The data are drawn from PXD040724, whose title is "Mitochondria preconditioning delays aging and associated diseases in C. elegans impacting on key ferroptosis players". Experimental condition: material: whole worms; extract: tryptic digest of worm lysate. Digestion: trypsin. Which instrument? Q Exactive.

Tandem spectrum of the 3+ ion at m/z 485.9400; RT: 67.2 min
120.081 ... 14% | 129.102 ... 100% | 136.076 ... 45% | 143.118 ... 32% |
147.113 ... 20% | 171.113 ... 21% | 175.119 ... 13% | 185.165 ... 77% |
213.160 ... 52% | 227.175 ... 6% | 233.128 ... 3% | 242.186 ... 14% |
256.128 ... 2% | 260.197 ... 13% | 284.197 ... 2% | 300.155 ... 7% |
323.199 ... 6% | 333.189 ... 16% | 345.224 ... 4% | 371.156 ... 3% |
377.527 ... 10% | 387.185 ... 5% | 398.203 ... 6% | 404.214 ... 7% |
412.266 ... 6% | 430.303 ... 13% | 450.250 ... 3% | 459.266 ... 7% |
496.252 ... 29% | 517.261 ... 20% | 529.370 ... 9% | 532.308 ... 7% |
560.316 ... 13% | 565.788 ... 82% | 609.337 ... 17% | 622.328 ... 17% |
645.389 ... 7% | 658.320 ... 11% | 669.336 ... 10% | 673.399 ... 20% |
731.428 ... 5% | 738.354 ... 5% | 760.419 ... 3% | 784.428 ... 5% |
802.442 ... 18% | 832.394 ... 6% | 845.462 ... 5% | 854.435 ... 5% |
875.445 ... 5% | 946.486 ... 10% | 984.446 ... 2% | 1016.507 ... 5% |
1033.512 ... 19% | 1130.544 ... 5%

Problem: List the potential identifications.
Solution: IVLPSADDIKQEK
Confidence: confident

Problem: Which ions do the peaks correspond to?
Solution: [(129.10, "y1-18"), (565.79, "y10^2+"), (185.17, "a2"), (213.16, "b2"), (147.11, "y1"), (517.26, "y9^2+"), (1033.51, "y9"), (622.33, "y11^2+"), (242.19, "IK internal"), (377.53, "y10^3+"), (946.49, "y8"), (404.21, "y3"), (532.31, "y4"), (645.39, "y5"), (323.20, "y5^2+"), (875.45, "y7"), (387.19, "y3-17"), (760.42, "y6"), (371.16, "PSAD internal"), (256.13, "PSA internal")]
Probably mixed in: GLELTNGLR, 2+, precursor 486.78. Ions: b2 171.11, y1 175.12, b3 300.16, y3 345.22, y4 459.27, y5 560.32, y6 673.40, y7 802.44